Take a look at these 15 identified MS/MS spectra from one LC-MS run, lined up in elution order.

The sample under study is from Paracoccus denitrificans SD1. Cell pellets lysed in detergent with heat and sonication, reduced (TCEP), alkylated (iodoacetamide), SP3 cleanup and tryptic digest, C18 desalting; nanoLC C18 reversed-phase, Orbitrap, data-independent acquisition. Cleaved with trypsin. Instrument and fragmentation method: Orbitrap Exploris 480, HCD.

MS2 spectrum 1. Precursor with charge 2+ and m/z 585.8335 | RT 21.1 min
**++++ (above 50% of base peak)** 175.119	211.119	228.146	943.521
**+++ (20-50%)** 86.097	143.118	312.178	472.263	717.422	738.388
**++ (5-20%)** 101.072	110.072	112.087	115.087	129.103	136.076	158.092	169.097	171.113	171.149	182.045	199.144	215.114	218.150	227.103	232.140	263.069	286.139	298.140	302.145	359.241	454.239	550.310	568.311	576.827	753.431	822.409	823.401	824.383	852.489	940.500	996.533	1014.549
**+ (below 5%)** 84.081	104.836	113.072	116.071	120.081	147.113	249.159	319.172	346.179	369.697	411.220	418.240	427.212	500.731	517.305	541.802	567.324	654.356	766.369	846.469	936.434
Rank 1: ARPESIVVSGR
P(correct): 99%
Error: +0.7 ppm
Explained intensity: 59%
Annotation:
mz,ion
86.097,imm. L/I
112.087,imm. R-NH3
158.092,y1-NH3
171.149,internal VV-CO
175.119,y1
199.144,internal VV
211.119,b2-NH3
215.114,y2-NH3
227.103,internal PE
228.146,b2
232.140,y2
302.145,y3-NH3
319.172,y3
418.240,y4
454.239,b4
472.263,y9++
517.305,y5
541.802,y10-NH3++
550.310,y10++
576.827,precursor-H2O++
654.356,b6
717.422,y7
753.431,b7
846.469,y8
852.489,b8
943.521,y9
996.533,b10

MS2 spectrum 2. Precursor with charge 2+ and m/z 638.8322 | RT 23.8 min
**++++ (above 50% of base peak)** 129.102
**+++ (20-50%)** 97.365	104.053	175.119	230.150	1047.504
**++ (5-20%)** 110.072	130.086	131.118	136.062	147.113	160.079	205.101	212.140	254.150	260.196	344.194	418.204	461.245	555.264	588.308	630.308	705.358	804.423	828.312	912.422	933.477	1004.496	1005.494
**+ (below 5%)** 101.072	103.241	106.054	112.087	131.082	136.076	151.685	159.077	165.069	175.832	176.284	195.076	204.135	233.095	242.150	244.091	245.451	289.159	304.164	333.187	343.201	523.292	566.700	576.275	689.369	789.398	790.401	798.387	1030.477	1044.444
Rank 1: TKNEVADQMLK
P(correct): 99%
Error: +0.4 ppm
Explained intensity: 52%
Annotation:
mz,ion
101.072,imm. Q
104.053,imm. M
129.102,y1-H2O
130.086,y1-NH3
147.113,y1
212.140,b2-H2O
230.150,b2
260.196,y2
344.194,b3
588.308,y10++
630.308,precursor-NH3++
705.358,y6
804.423,y7
933.477,y8
1030.477,y9-NH3
1047.504,y9

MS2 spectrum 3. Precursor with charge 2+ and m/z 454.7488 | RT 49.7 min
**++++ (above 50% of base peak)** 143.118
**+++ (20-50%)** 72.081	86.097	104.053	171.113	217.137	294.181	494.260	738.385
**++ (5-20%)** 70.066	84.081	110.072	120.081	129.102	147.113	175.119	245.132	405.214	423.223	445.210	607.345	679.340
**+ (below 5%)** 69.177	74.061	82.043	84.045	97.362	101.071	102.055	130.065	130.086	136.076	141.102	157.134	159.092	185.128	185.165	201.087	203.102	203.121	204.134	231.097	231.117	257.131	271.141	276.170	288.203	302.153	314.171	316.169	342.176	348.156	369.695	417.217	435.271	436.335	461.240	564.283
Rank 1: AVMIAEFK
P(correct): 99%
Error: -0.7 ppm
Explained intensity: 85%
Annotation:
mz,ion
72.081,imm. V
84.045,imm. E-H2O
84.081,imm. K-NH3
86.097,imm. L/I
102.055,imm. E
104.053,imm. M
120.081,imm. F
129.102,y1-H2O
130.086,y1-NH3
143.118,a2
147.113,y1
157.134,internal IA-CO
171.113,b2
185.128,internal IA
201.087,internal AE
203.121,internal VM-CO
217.137,internal MI-CO
231.117,internal VM
245.132,internal MI
276.170,y2-H2O
294.181,y2
302.153,b3
314.171,internal IAE
316.169,internal MIA
348.156,internal AEF
369.695,y6++
405.214,y3-H2O
423.223,y3
445.210,internal MIAE
461.240,internal IAEF
494.260,y4
607.345,y5
738.385,y6

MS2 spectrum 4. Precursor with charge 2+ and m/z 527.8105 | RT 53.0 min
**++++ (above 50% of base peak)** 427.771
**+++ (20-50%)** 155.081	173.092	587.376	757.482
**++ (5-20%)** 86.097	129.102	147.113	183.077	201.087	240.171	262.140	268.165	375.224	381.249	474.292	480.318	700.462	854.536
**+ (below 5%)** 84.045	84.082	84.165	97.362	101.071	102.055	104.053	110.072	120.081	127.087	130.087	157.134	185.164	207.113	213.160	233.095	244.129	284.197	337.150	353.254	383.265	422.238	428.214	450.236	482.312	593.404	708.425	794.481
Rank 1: EAPGILVIDK
P(correct): 99%
Error: -0.5 ppm
Explained intensity: 90%
Annotation:
mz,ion
84.045,imm. E-H2O
84.082,imm. K-NH3
86.097,imm. L/I
102.055,a1
127.087,internal PG-CO
129.102,y1-H2O
130.087,y1-NH3
147.113,y1
155.081,internal PG
173.092,a2
183.077,b2-H2O
185.164,internal LV-CO
201.087,b2
213.160,internal LV
244.129,y2-H2O
262.140,y2
268.165,internal PGI
284.197,internal GIL
337.150,b4-H2O
375.224,y3
381.249,internal PGIL
383.265,internal GILV
427.771,y8++
450.236,b5-H2O
474.292,y4
480.318,internal PGILV
587.376,y5
593.404,internal PGILVI
700.462,y6
757.482,y7
854.536,y8

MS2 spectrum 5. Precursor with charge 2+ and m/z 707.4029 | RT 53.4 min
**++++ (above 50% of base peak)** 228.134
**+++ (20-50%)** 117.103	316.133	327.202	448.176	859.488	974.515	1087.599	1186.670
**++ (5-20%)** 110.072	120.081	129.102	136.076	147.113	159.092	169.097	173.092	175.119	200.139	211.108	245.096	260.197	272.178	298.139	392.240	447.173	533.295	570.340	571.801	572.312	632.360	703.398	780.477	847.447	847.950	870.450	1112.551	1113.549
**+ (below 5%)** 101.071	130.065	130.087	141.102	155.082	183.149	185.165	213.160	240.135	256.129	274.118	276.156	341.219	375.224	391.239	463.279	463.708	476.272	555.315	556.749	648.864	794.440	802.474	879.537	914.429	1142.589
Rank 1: VQVLDGVAVGTVEK
P(correct): 99%
Error: +2.7 ppm
Explained intensity: 55%
Annotation:
mz,ion
101.071,imm. Q
129.102,y1-H2O
130.087,y1-NH3
147.113,y1
185.165,internal VL-CO
200.139,a2
211.108,b2-NH3
213.160,internal VL
228.134,b2
276.156,y2
327.202,b3
341.219,internal QVL
375.224,y3
476.272,y4
533.295,y5
555.315,b5
632.360,y6
648.864,y13-H2O++
703.398,y7
802.474,y8
859.488,y9
974.515,y10
1087.599,y11
1186.670,y12

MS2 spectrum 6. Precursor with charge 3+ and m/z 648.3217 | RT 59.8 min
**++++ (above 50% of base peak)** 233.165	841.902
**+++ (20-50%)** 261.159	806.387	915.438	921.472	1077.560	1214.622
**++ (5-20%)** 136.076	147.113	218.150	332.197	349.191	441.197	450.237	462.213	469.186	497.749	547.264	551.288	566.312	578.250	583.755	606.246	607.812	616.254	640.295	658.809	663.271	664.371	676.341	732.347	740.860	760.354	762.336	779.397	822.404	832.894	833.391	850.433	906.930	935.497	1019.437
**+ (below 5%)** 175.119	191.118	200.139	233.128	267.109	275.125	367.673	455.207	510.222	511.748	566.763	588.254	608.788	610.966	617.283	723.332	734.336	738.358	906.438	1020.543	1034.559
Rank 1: LFAMEHHGVAADLTTMAK
P(correct): 99%
Error: -0.4 ppm
Explained intensity: 78%
Annotation:
mz,ion
147.113,y1
200.139,y2-H2O
218.150,y2
233.165,a2
261.159,b2
267.109,internal EH
275.125,internal HH
332.197,b3
349.191,y3
450.237,y4
462.213,b8++
469.186,internal AMEH
511.748,b9++
547.264,b10++
551.288,y5
607.812,y12++
640.295,b12++
664.371,y6
676.341,y13++
732.347,y14-NH3++
738.358,b14-H2O++
740.860,y14++
779.397,y7
806.387,y15++
832.894,y16-H2O++
833.391,y16-H2O++ isotope
841.902,y16++
850.433,y8
906.438,y17-H2O++
906.930,y17-NH3++
915.438,y17++
921.472,y9
1020.543,y10
1077.560,y11
1214.622,y12

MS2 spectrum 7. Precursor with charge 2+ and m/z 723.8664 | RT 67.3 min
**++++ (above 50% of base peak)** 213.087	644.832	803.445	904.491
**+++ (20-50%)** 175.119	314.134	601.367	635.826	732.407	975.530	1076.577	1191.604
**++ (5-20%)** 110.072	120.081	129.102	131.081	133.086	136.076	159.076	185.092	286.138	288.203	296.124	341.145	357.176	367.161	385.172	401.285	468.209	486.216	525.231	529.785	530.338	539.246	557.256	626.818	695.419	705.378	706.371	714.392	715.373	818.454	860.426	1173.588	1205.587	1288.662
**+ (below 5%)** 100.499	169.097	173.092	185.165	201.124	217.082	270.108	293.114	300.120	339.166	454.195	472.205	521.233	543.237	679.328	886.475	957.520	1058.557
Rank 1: ASPDTATAMAELIR
P(correct): 99%
Error: -0.1 ppm
Explained intensity: 81%
Annotation:
mz,ion
131.081,a2
159.076,b2
173.092,internal TA
175.119,y1
185.092,internal SP
213.087,internal PD
217.082,internal DT
288.203,y2
296.124,internal PDT-H2O
300.120,internal SPD
314.134,internal PDT
385.172,internal PDTA
401.285,y3
454.195,b5-H2O
472.205,b5
486.216,internal PDTAT
525.231,b6-H2O
529.785,y10-H2O++
543.237,b6
557.256,internal PDTATA
601.367,y5
635.826,y12-H2O++
644.832,y12++
714.392,y6-H2O
732.407,y6
803.445,y7
886.475,y8-H2O
904.491,y8
957.520,y9-H2O
975.530,y9
1058.557,y10-H2O
1076.577,y10
1173.588,y11-H2O
1191.604,y11
1288.662,y12

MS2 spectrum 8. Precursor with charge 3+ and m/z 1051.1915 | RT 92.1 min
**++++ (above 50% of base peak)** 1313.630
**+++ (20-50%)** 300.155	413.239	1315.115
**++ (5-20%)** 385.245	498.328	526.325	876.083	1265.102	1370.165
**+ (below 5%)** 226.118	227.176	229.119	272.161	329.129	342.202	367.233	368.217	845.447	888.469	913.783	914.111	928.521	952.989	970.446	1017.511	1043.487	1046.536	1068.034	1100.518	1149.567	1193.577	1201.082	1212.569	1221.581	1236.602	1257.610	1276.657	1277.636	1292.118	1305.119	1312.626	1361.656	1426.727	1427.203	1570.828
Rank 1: ADIILPGACYTEESGLFVNTEGRPQLAMR
P(correct): 90%
Annotation:
mz,ion
226.118,internal PQ
227.176,internal II
229.119,internal DI
272.161,a3
300.155,b3
329.129,internal PGAC
342.202,internal DII
385.245,a4
413.239,b4
498.328,a5
526.325,b5
888.469,y16++
928.521,y8
952.989,y17++
1017.511,b10
1068.034,y19++
1149.567,y20++
1201.082,y21++
1236.602,y22++
1265.102,y23++
1305.119,y24-NH3++
1313.630,y24++
1361.656,y25-NH3++
1370.165,y25++
1426.727,y26++

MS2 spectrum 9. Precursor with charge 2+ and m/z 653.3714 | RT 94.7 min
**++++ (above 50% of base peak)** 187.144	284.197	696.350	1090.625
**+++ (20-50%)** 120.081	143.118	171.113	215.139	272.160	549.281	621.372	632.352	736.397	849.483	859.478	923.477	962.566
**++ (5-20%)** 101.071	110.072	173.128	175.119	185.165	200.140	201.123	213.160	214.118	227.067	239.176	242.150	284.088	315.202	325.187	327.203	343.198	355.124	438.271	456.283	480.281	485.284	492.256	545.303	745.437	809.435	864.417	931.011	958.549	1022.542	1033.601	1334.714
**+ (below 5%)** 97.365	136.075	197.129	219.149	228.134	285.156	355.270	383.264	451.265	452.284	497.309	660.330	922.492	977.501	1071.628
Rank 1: GILVNIFGGIM(ox)R
P(correct): 99%
Error: +0.6 ppm
Explained intensity: 46%
Annotation:
mz,ion
120.081,imm. F
143.118,a2
171.113,b2
175.119,y1
228.134,internal GGI
284.197,b3
327.203,internal LVN
355.270,a4
383.264,b4
480.281,b5-NH3
485.284,y5-CH4SO
492.256,y4
497.309,b5
549.281,y5
621.372,precursor-CH4SO++
632.352,y6-CH4SO
696.350,y6
745.437,y7-CH4SO
809.435,y7
859.478,y8-CH4SO
923.477,y8
958.549,y9-CH4SO
1022.542,y9
1071.628,y10-CH4SO
Looks chimeric with: ISLATHPFLLGFDQLER, charge 3, m/z 653.02; its peaks: b2 201.123, y4 545.303, y5 660.330, y7 864.417, y8 977.501, y11 1334.714

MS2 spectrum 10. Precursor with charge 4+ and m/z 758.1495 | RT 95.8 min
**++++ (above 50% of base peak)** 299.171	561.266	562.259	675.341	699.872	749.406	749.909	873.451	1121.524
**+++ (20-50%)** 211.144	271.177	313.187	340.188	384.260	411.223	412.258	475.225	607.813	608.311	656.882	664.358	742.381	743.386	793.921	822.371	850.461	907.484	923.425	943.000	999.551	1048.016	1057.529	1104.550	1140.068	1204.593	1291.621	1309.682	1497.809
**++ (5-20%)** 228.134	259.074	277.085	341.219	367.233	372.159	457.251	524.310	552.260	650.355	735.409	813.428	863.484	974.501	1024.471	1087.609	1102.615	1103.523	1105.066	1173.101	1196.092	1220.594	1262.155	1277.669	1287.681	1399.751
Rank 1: IAAGVPIEAISEISHHIAVPTTM(ox)LSGQDR
P(correct): 99%
Error: +1.2 ppm
Explained intensity: 54%
Annotation:
mz,ion
228.134,internal AGV
299.171,internal AAGV
313.187,b4
340.188,internal PIE
367.233,internal GVPI
384.260,a5
411.223,internal PIEA
412.258,b5
475.225,y4
524.310,internal PIEAI
552.260,y10-H2O++
561.266,y10++
562.259,y5
675.341,y6
813.428,b16++
822.371,y7
873.451,y24+++
923.425,y8
1024.471,y9
1048.016,y19++
1057.529,y10-CH4SO
1103.523,y10-H2O
1104.550,y20++
1121.524,y10
1140.068,y21++
1196.092,y22-NH3++
1204.593,y22++
1220.594,y11
1277.669,y24-CH4SO++
1291.621,y12
1309.682,y24++

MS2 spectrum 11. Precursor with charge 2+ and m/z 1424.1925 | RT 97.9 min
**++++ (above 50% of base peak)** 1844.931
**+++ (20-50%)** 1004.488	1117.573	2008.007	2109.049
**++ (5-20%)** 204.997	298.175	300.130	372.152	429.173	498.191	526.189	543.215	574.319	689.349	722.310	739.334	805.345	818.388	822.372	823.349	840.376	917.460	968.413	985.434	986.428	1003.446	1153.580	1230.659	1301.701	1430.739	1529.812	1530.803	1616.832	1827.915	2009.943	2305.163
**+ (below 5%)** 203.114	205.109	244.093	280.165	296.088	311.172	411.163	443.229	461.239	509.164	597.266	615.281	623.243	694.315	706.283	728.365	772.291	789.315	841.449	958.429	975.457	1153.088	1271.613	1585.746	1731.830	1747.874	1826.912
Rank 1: NEQGNPVTYPMSVEAILSVEDGQEIK
P(correct): 99%
Error: +2.1 ppm
Explained intensity: 85%
Annotation:
mz,ion
244.093,b2
280.165,internal PVT-H2O
298.175,internal PVT
300.130,internal QGN
311.172,internal NPV
372.152,b3
411.163,b4-H2O
429.173,b4
461.239,internal PVTY
526.189,b5-NH3
543.215,b5
574.319,y5
615.281,internal PMSVEA
623.243,b6-NH3
689.349,y6
722.310,b7-NH3
739.334,b7
818.388,y7
822.372,b8-H2O
823.349,b8-NH3
840.376,b8
917.460,y8
975.457,a9
985.434,b9-H2O
986.428,b9-NH3
1003.446,b9
1004.488,y9
1117.573,y10
1153.088,y21++
1153.580,y21++ isotope
1230.659,y11
1301.701,y12
1430.739,y13
1529.812,y14
1530.803,y14 isotope
1616.832,y15
1747.874,y16
1826.912,y17-H2O
1827.915,y17-NH3
1844.931,y17
2008.007,y18
2109.049,y19
2305.163,y21

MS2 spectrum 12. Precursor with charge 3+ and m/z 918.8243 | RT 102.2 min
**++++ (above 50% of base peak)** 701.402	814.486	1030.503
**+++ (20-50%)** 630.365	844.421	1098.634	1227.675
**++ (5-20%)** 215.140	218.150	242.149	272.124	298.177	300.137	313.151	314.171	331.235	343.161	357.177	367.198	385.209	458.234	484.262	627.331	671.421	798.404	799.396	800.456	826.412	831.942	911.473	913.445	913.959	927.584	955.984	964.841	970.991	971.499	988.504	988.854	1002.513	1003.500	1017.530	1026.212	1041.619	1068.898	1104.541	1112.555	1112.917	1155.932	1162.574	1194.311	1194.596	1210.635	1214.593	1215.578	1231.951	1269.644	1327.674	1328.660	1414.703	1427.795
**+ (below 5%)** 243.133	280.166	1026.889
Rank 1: KPITDMSAWPSLSLEGNLIAPAMIAK
P(correct): 99%
Error: +0.5 ppm
Explained intensity: 61%
Annotation:
mz,ion
215.140,internal IT
218.150,y2
243.133,internal LE
280.166,internal PSL-H2O
298.177,internal PSL
300.137,internal PAM
331.235,y3
385.209,internal PSLS
484.262,internal PAMIA
627.331,internal PSLSLE
630.365,y6
701.402,y7
814.486,y8
826.412,b8-H2O
844.421,b8
970.991,b18++
971.499,b18++ isotope
1002.513,a9
1030.503,b9
1041.619,y10
1098.634,y11
1214.593,b11
1227.675,y12
1327.674,b12
1414.703,b13
1427.795,y14

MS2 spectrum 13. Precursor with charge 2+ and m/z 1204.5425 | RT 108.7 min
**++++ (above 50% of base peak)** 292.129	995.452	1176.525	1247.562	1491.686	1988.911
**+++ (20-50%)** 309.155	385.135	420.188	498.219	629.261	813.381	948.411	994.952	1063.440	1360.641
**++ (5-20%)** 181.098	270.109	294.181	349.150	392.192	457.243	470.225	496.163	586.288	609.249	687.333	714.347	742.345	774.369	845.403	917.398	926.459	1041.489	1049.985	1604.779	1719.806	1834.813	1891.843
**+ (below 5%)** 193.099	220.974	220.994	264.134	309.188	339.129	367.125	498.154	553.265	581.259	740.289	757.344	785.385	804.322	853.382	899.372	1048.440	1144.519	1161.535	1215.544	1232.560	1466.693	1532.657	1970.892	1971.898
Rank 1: AGYQPGDDIMLALDCASTEYFK
P(correct): 90%
Annotation:
mz,ion
264.134,a3
270.109,internal PGD
292.129,b3
294.181,y2
349.150,internal GYQ
385.135,internal PGDD
392.192,a4
420.188,b4
457.243,y3
498.219,internal PGDDI
586.288,y4
629.261,internal PGDDIM
687.333,y5
757.344,y6-NH3
774.369,y6
804.322,b8
845.403,y7
917.398,b9
948.411,y8
994.952,y18++
995.452,y18++ isotope
1048.440,b10
1049.985,y19-H2O++
1063.440,y9
1161.535,b11
1176.525,y10
1215.544,b12-NH3
1232.560,b12
1247.562,y11
1360.641,y12
1491.686,y13
1604.779,y14
1719.806,y15
1834.813,y16
1891.843,y17
1970.892,y18-H2O
1971.898,y18-H2O isotope
1988.911,y18

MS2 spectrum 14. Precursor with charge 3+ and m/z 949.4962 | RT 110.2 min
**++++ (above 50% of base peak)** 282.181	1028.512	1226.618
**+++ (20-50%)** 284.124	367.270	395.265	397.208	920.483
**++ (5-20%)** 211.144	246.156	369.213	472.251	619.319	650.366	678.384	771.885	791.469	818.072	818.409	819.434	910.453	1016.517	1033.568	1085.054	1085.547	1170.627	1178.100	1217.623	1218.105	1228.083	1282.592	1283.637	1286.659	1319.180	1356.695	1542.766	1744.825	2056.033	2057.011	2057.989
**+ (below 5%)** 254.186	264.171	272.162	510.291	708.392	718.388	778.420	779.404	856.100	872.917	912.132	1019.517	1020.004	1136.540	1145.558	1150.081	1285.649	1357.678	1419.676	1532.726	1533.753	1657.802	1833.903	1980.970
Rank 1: LPALPGEIPTLSDWADHLTTVFPEAR
P(correct): 99%
Error: +0.6 ppm
Explained intensity: 78%
Annotation:
mz,ion
211.144,b2
246.156,y2
254.186,a3
264.171,b3-H2O
282.181,b3
284.124,internal PGE
367.270,a4
395.265,b4
397.208,internal LPGE
472.251,y4
619.319,y5
678.384,b7
718.388,y6
771.885,y13++
791.469,b8
819.434,y7
872.917,y15++
920.483,y8
1019.517,y18-H2O++
1020.004,y18-NH3++
1028.512,y18++
1033.568,y9
1085.054,y19++
1085.547,y19++ isotope
1170.627,y10
1218.105,y22-NH3++
1226.618,y22++
1285.649,y11
1286.659,y11 isotope
1356.695,y12
1542.766,y13
1657.802,y14
1744.825,y15
2056.033,y18

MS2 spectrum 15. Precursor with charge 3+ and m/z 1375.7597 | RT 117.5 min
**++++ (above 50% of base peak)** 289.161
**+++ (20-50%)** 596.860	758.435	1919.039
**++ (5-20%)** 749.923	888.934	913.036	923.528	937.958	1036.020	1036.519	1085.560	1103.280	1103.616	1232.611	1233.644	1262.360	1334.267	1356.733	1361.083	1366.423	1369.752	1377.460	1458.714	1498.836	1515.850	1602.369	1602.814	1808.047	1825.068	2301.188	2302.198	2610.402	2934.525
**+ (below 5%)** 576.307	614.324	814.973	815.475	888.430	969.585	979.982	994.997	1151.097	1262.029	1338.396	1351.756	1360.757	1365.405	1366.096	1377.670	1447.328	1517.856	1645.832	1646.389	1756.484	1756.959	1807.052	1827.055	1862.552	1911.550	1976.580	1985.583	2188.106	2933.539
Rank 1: IVESFLESGNRPEWMVLTVIPVIPPELRPLVPLDGGR
P(correct): 90%
Error: +1.8 ppm
Explained intensity: 79%
Annotation:
mz,ion
289.161,y3
576.307,b5
596.860,y11++
614.324,y6
749.923,y14-NH3++
758.435,y14++
814.973,y15++
815.475,y15++ isotope
888.430,b15++
888.934,b15++ isotope
913.036,y17++
923.528,y9
937.958,b16++
969.585,y18++
1036.020,b18-H2O++
1036.519,b18-NH3++
1085.560,b19-H2O++
1151.097,b20++
1232.611,b11
1262.029,y34+++
1262.360,y34+++ isotope
1334.267,y24++
1369.752,precursor-H2O+++
1447.328,y26++
1458.714,b13
1498.836,y14-NH3
1515.850,y14
1602.369,y29-NH3++
1756.484,b31++
1807.052,y17-H2O
1808.047,y17-NH3
1825.068,y17
1919.039,b34++
2188.106,b19
2301.188,b20
2302.198,b20 isotope
2610.402,b23
2933.539,b26
2934.525,b26 isotope